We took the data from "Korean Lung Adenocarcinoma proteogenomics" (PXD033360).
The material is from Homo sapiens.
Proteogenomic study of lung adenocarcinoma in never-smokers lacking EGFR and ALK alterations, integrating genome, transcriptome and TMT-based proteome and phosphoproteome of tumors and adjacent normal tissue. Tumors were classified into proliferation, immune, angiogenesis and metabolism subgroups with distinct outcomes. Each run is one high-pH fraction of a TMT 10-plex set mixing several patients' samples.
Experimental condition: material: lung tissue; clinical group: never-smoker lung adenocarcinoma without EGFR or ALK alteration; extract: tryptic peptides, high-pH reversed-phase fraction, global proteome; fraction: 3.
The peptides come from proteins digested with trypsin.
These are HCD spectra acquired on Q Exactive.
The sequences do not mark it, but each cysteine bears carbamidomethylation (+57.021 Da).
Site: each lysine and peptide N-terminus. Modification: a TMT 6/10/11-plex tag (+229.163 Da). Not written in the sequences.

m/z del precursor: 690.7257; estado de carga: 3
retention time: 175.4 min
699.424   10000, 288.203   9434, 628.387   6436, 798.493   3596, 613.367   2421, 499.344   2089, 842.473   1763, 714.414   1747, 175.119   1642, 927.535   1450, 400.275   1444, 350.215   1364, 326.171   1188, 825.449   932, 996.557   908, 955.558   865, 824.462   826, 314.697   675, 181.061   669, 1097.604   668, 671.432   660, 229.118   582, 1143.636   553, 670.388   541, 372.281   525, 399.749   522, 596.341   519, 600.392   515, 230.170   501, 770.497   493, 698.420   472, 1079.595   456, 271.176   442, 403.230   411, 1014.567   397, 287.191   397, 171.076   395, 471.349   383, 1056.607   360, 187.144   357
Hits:
* GLVEAVESTLQTPLDIR, 0.99
PTMs: only the fixed ones; Elemental formula: C88[13C]4H157N22[15N]O30; Calculated mass: 2069.1571 Da; Explained intensity: 91%; Bond coverage: 15 of 16; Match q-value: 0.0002; From protein: Tripartite motif-containing protein 14 (TRIM14, Q14142); Location: 214-230; Taxon: Homo sapiens; Neutral mass: 2069.155 Da; Residues whose order the peaks leave open: P13-L14
Annotation: 175.119 y1, 229.118 internal VE, 230.170 cleaved tag, 271.176 y2-NH3, 287.191 b1, 288.203 y2, 326.171 internal PLD, 372.281 a2, 400.275 b2, 403.230 y3, 471.349 a3, 499.344 b3, 596.341 y5-NH3, 600.392 a4, 613.367 y5, 628.387 b4, 671.432 a5, 699.424 b5, 714.414 y6, 770.497 a6, 798.493 b6, 824.462 y7-H2O, 825.449 y7-NH3, 842.473 y7, 927.535 b7, 955.558 y8, 996.557 b8-H2O, 1014.567 b8, 1056.607 y9, 1097.604 b9-H2O, 1143.636 y10